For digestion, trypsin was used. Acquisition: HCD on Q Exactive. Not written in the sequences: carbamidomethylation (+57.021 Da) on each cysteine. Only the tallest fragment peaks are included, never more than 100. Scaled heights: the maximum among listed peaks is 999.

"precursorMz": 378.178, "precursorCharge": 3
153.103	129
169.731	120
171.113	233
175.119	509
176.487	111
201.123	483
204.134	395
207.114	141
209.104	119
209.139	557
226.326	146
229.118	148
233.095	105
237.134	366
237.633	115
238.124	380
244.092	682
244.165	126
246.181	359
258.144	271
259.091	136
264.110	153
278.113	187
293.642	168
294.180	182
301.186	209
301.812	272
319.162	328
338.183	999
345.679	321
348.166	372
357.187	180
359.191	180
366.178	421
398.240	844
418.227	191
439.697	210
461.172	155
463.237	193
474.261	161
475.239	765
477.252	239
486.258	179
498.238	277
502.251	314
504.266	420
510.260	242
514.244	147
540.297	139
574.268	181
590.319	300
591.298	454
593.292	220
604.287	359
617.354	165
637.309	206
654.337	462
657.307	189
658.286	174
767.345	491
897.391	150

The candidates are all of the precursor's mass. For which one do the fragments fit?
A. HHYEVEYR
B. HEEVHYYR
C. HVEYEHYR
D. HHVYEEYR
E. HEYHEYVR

(C)

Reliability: 99%
Peak annotations: 175.119 (y1) | 209.139 (a2) | 237.134 (b2) | 238.124 (y3(2+)) | 293.642 (y4-H2O(2+)) | 338.183 (y2) | 348.166 (b3-H2O) | 366.178 (b3) | 439.697 (y6-H2O(2+)) | 475.239 (y3) | 498.238 (y7(2+)) | 604.287 (y4) | 658.286 (b5) | 767.345 (y5)